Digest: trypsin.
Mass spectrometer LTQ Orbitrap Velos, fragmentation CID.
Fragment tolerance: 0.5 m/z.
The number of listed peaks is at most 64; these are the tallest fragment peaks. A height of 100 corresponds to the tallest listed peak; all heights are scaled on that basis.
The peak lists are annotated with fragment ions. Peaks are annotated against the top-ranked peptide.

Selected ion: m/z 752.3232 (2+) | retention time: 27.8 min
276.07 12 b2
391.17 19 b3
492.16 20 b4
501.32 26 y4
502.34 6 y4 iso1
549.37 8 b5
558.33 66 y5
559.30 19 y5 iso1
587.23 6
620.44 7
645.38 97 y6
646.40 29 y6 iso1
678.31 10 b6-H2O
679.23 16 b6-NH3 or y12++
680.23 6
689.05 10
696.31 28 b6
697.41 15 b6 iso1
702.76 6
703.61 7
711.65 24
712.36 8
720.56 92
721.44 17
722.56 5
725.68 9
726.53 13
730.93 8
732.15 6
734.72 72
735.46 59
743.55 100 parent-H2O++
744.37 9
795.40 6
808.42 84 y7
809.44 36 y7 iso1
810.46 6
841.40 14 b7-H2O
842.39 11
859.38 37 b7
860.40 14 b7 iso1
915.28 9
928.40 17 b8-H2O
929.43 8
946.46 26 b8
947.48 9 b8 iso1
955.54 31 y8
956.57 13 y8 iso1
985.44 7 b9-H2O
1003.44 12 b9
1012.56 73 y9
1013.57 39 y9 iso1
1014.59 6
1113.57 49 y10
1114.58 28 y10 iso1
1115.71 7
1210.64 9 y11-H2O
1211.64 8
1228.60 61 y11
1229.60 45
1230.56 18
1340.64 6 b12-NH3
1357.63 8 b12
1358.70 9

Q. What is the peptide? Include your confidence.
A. M(+15.99)QDTGFYSGPEQK, probability 99%

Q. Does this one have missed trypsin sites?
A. No missed sites.

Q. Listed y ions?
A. y4, y5, y6, y7, y8, y9, y10 and y11.

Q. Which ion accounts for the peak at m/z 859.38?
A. m/z 859.38 is due to b7, that is, the first 7 residues (MQDTGFY), charge 1+.